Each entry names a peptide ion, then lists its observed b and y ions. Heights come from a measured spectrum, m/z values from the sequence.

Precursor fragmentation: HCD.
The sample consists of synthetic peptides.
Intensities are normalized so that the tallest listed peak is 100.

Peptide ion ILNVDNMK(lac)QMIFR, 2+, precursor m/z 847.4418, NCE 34
(175.119,50) <y1+>
(227.175,45) <b2+>
(322.187,33) <y2+>
(341.218,42) <b3+>
(435.271,14) <y3+>
(566.312,27) <y4+>
(677.336,5) <y10++>
(694.370,34) <y5+>
(894.487,42) <y6+>
(1025.527,36) <y7+>
(1139.570,67) <y8+>
(1254.597,100) <y9+>
(1353.665,35) <y10+>
(1467.708,58) <y11+>

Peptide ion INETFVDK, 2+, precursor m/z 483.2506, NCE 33
(147.113,24) <y1+>
(228.134,22) <b2+>
(262.140,51) <y2+>
(357.177,3) <b3+>
(361.208,36) <y3+>
(508.277,33) <y4+>
(609.324,34) <y5+>
(738.367,51) <y6+>
(852.410,100) <y7+>

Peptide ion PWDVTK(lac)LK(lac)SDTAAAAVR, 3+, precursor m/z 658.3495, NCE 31
(175.119,48) <y1+>
(274.187,3) <y2+>
(279.672,1) <y6++>
(284.139,10) <b2+>
(345.224,8) <y3+>
(399.166,16) <b3+>
(416.262,13) <y4+>
(431.225,1) <y9++>
(487.299,12) <y5+>
(498.235,11) <b4+>
(556.803,1) <b8++>
(558.336,15) <y6+>
(587.825,2) <y11++>
(599.282,7) <b5+>
(600.319,1) <b9++>
(659.383,100) <y7+>
(708.356,17) <b11++>
(738.407,2) <y13++>
(774.410,13) <y8+>
(799.398,8) <b6+>
(850.430,1) <b15++>
(861.442,32) <y9+>
(899.965,1) <b16++>
(912.483,11) <b7+>
(938.494,1) <y16++>
(1061.559,10) <y10+>

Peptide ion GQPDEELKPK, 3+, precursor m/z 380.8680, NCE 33
(147.113,30) <y1+>
(186.087,51) <b2+>
(244.166,100) <y2+>
(372.261,21) <y3+>
(478.258,11) <y8++>
(485.345,14) <y4+>
(614.387,12) <y5+>
(743.430,22) <y6+>
(858.457,47) <y7+>

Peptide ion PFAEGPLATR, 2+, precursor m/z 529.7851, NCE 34
(175.119,23) <y1+>
(245.128,35) <b2+>
(276.167,2) <y2+>
(316.166,15) <b3+>
(347.204,3) <y3+>
(445.208,5) <b4+>
(460.288,1) <y4+>
(557.341,17) <y5+>
(614.362,51) <y6+>
(743.405,33) <y7+>
(814.442,100) <y8+>
(961.510,57) <y9+>

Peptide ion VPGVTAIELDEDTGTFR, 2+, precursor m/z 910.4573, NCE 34
(175.119,22) <y1+>
(197.128,16) <b2+>
(254.150,100) <b3+>
(322.187,5) <y2+>
(353.218,19) <b4+>
(423.235,2) <y3+>
(454.266,9) <b5+>
(480.257,8) <y4+>
(525.303,12) <b6+>
(581.304,65) <y5+>
(638.387,5) <b7+>
(696.331,13) <y6+>
(767.430,4) <b8+>
(825.374,38) <y7+>
(860.923,12) <y16++>
(940.401,34) <y8+>
(1053.485,51) <y9+>
(1182.527,92) <y10+>
(1295.611,65) <y11+>
(1366.649,47) <y12+>
(1467.696,81) <y13+>
(1566.765,7) <y14+>
(1623.786,27) <y15+>
(1720.839,3) <y16+>

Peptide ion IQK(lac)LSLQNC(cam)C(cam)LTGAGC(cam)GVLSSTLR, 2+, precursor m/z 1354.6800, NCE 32
(175.119,22) <y1+>
(242.150,24) <b2+>
(288.203,9) <y2+>
(389.251,7) <y3+>
(442.266,100) <b3+>
(476.283,19) <y4+>
(555.350,12) <b4+>
(563.315,56) <y5+>
(642.382,13) <b5+>
(676.399,37) <y6+>
(755.466,5) <b6+>
(832.489,2) <y8+>
(997.568,1) <b8+>
(1049.541,6) <y10+>
(1177.599,4) <y12+>

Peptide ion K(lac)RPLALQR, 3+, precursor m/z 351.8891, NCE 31
(175.119,56) <y1+>
(179.116,7) <b2++>
(208.634,16) <y3++>
(227.642,3) <b3++>
(244.153,3) <y4++>
(284.184,8) <b4++>
(303.178,61) <y2+>
(319.703,10) <b5++>
(349.221,3) <y6++>
(357.224,36) <b2+>
(416.262,100) <y3+>
(427.272,10) <y7++>
(454.277,6) <b3+>
(487.299,67) <y4+>
(567.361,44) <b4+>
(600.383,8) <y5+>
(638.398,52) <b5+>
(697.436,1) <y6+>
(751.482,1) <b6+>

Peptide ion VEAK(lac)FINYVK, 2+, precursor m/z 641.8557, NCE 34
(147.113,82) <y1+>
(229.118,100) <b2+>
(300.155,23) <b3+>
(523.287,45) <y4+>
(636.372,36) <y5+>
(783.440,65) <y6+>
(983.556,25) <y7+>
(1054.593,70) <y8+>

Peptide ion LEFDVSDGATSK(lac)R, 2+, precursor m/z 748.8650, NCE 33
(175.119,12) <y1+>
(243.134,49) <b2+>
(375.235,3) <y2+>
(390.202,3) <b3+>
(447.220,1) <y8++>
(462.267,11) <y3+>
(505.229,12) <b4+>
(563.315,13) <y4+>
(604.298,2) <b5+>
(634.352,7) <y5+>
(691.373,48) <y6+>
(806.400,28) <y7+>
(893.432,100) <y8+>
(992.501,31) <y9+>
(1107.528,29) <y10+>
(1254.596,35) <y11+>
(1383.639,4) <y12+>

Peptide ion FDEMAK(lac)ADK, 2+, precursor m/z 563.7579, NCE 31
(147.113,87) <y1+>
(262.140,40) <y2+>
(263.103,75) <b2+>
(302.669,4) <y5++>
(333.177,70) <y3+>
(368.189,15) <y6++>
(392.145,70) <b3+>
(490.224,5) <y8++>
(523.186,4) <b4+>
(533.293,88) <y4+>
(594.223,3) <b5+>
(604.330,100) <y5+>
(735.371,83) <y6+>
(794.339,1) <b6+>
(864.413,58) <y7+>
(979.440,75) <y8+>

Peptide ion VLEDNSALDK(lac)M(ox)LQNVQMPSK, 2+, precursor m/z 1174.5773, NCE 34
(147.113,12) <y1+>
(213.160,15) <b2+>
(234.145,24) <y2+>
(331.198,100) <y3+>
(342.202,4) <b3+>
(457.229,3) <b4+>
(462.238,33) <y4+>
(571.272,3) <b5+>
(590.297,17) <y5+>
(658.304,4) <b6+>
(689.365,10) <y6+>
(729.341,3) <b7+>
(803.408,16) <y7+>
(931.467,12) <y8+>
(1044.551,12) <y9+>
(1157.568,8) <b10+>
(1191.586,7) <y10+>
(1304.604,3) <b11+>
(1391.702,3) <y11+>
(1506.729,7) <y12+>
(1619.813,7) <y13+>

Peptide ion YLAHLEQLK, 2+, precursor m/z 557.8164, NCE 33
(147.113,34) <y1+>
(243.129,3) <b4++>
(260.197,18) <y2+>
(277.155,52) <b2+>
(348.192,5) <b3+>
(384.224,73) <y6++>
(388.255,11) <y3+>
(419.743,66) <y7++>
(428.222,2) <b7++>
(476.285,32) <y8++>
(485.251,14) <b4+>
(517.298,29) <y4+>
(598.335,12) <b5+>
(630.382,62) <y5+>
(727.377,18) <b6+>
(767.441,51) <y6+>
(838.478,100) <y7+>
(855.436,24) <b7+>
(951.562,10) <y8+>
(968.520,7) <b8+>

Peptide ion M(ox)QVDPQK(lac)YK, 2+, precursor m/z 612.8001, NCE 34
(147.113,26) <y1+>
(276.101,29) <b2+>
(310.176,14) <y2+>
(368.205,5) <y5++>
(375.170,13) <b3+>
(490.197,7) <b4+>
(510.292,17) <y3+>
(638.351,4) <y4+>
(735.404,100) <y5+>
(850.430,32) <y6+>
(949.499,19) <y7+>
(1077.557,4) <y8+>